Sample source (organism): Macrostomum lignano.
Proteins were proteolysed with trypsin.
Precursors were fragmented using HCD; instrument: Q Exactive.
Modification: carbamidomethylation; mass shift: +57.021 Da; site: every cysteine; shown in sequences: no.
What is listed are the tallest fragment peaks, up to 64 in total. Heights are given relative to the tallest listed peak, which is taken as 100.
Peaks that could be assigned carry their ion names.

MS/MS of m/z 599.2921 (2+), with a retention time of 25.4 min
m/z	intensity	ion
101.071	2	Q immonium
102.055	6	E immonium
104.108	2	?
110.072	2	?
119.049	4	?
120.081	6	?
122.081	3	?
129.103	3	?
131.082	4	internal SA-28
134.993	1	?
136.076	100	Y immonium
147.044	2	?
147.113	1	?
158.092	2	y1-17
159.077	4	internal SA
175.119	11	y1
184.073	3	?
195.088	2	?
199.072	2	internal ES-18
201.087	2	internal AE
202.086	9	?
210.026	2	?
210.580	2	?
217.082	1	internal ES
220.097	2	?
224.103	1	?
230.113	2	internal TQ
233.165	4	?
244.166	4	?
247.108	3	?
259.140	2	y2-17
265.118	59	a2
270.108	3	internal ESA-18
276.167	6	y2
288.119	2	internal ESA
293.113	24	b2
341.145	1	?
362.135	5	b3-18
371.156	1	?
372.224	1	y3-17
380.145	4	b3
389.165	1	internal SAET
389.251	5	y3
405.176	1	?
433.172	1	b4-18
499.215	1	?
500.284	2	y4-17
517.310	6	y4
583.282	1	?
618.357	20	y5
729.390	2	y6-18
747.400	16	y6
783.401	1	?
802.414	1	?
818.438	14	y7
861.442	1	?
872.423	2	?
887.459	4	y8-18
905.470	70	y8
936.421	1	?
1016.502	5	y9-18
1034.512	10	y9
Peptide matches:
1. YESAETQLTR, probability 0.99
Modifications: none; Explained intensity: 85%; Organism: Macrostomum lignano; Observed mass: 1196.570 Da